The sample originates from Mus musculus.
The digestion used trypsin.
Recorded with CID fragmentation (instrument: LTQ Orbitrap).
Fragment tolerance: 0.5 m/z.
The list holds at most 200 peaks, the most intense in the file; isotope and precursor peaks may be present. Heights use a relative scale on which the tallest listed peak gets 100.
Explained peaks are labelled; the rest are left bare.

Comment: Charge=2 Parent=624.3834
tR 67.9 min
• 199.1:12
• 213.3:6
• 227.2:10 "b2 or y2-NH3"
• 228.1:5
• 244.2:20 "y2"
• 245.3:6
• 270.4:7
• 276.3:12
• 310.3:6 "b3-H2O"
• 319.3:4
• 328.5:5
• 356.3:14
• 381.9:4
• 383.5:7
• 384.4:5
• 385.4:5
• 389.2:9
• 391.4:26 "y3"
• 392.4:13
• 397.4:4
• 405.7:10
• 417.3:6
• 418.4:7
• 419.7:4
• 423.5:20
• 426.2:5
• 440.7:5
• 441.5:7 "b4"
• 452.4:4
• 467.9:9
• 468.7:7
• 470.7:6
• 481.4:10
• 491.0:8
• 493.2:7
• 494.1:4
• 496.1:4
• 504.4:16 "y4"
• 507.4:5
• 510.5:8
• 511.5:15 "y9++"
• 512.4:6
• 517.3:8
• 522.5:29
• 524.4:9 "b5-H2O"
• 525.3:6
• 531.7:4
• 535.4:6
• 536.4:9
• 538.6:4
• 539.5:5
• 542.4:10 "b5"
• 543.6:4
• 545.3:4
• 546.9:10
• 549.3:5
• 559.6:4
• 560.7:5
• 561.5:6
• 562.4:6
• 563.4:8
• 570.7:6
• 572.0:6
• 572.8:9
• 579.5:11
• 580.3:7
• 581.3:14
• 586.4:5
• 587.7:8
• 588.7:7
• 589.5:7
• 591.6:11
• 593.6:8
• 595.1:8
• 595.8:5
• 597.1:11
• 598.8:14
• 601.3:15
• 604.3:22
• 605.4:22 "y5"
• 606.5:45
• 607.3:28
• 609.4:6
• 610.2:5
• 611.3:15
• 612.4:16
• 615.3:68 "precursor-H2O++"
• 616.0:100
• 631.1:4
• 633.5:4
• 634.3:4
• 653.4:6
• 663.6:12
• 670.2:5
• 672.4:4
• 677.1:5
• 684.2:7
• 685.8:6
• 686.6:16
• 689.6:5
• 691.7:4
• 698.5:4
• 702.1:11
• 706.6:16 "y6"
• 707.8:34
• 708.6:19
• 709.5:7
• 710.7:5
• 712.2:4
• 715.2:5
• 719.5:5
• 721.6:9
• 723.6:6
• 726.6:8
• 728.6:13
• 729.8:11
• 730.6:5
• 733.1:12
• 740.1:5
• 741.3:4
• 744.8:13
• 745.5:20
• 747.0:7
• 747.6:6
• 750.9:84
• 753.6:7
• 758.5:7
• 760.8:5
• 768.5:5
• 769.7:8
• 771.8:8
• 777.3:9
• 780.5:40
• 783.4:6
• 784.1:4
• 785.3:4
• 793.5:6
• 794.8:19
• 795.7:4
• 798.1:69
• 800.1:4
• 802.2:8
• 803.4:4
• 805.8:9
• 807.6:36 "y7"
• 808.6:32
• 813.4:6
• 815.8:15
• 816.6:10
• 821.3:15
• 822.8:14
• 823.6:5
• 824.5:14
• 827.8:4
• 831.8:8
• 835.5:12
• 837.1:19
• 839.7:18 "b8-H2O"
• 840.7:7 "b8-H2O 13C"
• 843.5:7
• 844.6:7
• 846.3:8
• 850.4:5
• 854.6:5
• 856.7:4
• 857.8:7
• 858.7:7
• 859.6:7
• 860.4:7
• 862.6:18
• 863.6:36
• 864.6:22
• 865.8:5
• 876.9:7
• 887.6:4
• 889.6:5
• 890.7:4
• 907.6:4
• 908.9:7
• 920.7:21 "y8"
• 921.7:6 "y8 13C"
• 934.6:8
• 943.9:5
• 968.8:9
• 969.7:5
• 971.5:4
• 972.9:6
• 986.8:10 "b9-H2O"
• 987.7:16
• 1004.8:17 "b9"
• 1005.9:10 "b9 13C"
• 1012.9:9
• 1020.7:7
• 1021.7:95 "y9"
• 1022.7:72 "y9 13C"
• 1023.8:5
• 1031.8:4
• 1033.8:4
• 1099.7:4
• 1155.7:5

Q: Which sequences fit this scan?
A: LITITTTLFPK
Probability: 99%

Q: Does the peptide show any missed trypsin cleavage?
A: Count: 0.

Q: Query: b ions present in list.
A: b4, b5 and b9.

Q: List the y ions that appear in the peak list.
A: y2, y3, y4, y5, y6, y7, y8 and y9.

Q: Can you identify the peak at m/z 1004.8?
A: The peak at m/z 1004.8 is b9: the first 9 residues (LITITTTLF), charge 1+.